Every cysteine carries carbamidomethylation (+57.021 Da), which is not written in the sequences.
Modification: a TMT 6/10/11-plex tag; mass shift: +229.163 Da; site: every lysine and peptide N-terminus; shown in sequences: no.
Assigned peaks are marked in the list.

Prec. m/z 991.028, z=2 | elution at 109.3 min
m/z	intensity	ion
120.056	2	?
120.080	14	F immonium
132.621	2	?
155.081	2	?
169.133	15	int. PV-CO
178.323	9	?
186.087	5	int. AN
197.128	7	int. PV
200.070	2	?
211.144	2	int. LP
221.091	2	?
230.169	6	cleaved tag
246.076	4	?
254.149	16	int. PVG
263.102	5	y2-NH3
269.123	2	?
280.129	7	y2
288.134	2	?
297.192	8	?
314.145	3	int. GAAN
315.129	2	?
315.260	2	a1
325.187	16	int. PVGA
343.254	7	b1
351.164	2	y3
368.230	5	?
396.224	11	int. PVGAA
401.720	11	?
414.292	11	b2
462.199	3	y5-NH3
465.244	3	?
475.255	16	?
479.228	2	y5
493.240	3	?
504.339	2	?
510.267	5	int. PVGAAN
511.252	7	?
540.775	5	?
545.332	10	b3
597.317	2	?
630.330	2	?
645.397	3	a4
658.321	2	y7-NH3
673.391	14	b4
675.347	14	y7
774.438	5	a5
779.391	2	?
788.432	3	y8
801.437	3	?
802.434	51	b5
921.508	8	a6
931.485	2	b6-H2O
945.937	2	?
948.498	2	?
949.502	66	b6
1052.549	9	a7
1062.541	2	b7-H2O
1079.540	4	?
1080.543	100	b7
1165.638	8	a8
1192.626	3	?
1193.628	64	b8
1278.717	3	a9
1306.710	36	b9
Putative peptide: LAMQEFMILPVGAANF
Conf.: secure
Runners-up: none found
Mods: only the fixed ones; Chemical formula: C89[13C]4H146N19[15N]O23S2; Bond coverage: 12 of 15; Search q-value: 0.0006; From protein: Alpha-enolase (ENO1, P06733); Position in protein: 163-178; Organism: Homo sapiens; Cleavage: one end was not made by the enzyme

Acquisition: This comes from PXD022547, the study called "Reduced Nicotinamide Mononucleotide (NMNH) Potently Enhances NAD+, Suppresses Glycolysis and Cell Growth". Source species: Homo sapiens. The sample: material: cultured cells. Protein cleavage by trypsin. Recorded with HCD fragmentation (instrument: Orbitrap Fusion Lumos).